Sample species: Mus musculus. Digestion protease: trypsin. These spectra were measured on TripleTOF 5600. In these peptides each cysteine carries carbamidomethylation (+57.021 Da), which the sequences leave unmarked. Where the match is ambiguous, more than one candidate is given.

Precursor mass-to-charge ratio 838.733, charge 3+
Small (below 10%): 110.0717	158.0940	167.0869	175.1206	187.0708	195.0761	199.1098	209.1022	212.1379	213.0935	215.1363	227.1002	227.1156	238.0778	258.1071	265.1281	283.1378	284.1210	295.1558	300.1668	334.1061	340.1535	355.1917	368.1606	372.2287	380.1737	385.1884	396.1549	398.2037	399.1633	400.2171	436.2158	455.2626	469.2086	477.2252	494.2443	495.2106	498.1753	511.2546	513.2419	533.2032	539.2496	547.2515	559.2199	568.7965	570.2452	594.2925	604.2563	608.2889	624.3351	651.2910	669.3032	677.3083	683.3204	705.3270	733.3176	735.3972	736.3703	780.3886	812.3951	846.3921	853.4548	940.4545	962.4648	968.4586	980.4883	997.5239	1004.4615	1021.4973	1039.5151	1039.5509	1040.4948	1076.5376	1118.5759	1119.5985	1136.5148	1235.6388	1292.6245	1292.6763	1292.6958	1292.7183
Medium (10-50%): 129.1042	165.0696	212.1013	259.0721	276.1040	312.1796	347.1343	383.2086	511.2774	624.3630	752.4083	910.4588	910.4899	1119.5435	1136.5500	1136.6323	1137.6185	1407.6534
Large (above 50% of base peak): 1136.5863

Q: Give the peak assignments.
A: 110.0717 (imm. H), 158.0940 (y1-NH3), 175.1206 (y1), 258.1071 (internal AGE), 259.0721 (b2-NH3), 276.1040 (b2), 295.1558 (y2-NH3), 312.1796 (y2), 334.1061 (internal GEM(ox)), 347.1343 (b3), 383.2086 (y3), 469.2086 (b5-CH4SO), 494.2443 (y4-NH3), 511.2546 (y9-H2O²⁺), 511.2774 (y4), 533.2032 (b5), 568.7965 (y10²⁺), 624.3630 (y5), 735.3972 (y6-NH3), 752.4083 (y6), 853.4548 (y7), 910.4899 (y8), 1021.4973 (y9-H2O), 1039.5151 (y9), 1118.5759 (y10-H2O), 1119.5435 (y10-NH3), 1136.5863 (y10), 1235.6388 (y11), 1292.6763 (y12)

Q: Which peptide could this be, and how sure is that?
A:
* M(ox)QAGEIGEM(ox)KDGVPEGTQLQAHR (99%)